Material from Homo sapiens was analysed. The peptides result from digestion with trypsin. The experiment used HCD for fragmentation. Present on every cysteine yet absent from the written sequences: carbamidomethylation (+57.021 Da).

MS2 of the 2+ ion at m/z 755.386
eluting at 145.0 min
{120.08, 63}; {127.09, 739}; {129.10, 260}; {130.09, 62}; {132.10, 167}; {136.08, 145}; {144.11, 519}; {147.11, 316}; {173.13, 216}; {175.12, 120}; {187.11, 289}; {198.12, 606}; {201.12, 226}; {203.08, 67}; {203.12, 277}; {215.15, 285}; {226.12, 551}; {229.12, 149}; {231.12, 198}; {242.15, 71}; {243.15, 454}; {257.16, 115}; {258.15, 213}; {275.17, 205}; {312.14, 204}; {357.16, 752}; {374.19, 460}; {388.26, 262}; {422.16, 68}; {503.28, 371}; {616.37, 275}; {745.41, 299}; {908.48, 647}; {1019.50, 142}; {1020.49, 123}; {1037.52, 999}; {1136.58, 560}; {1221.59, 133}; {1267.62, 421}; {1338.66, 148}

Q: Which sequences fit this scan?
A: {"(carb)-KAMVEYEIDLQK": "95%"}

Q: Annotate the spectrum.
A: {"y1+ +K": 147.11, "y2+ +Q": 275.17, "y3+ +L": 388.26, "y4+ +D": 503.28, "y5+ +I": 616.37, "y6+ +E": 745.41, "y7+ +Y": 908.48, "y8+ +E": 1037.52, "y9+ +V": 1136.58, "y10+ +M": 1267.62, "y11+ +A": 1338.66, "b2+ +(carb)-KA": 243.15, "b3+ +M": 374.19, "y1-H2O+": 129.10, "y1-NH3+": 130.09, "y2-H2O+": 257.16, "y2-NH3+": 258.15, "y8-H2O+": 1019.50, "y8-NH3+": 1020.49, "b2-NH3+": 226.12, "b3-NH3+": 357.16, "a1+": 144.11, "a2+": 215.15, "internal-VE-CO": 201.12, "internal-AM": 203.08, "internal-MV-CO": 203.12, "internal-VE": 229.12, "internal-MV": 231.12, "internal-LQ": 242.15, "internal-EYE": 422.16, "immonium Y": 136.08}

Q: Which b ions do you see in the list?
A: b2 and b3.

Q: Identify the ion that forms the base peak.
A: Peak m/z 1037.52 -> y8+: the last 8 residues (EYEIDLQK), charge 1+.

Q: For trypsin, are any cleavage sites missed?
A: Missed sites: 1, after K1.

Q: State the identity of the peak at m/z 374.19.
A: m/z 374.19 is b3+: the first 3 residues (KAM), charge 1+.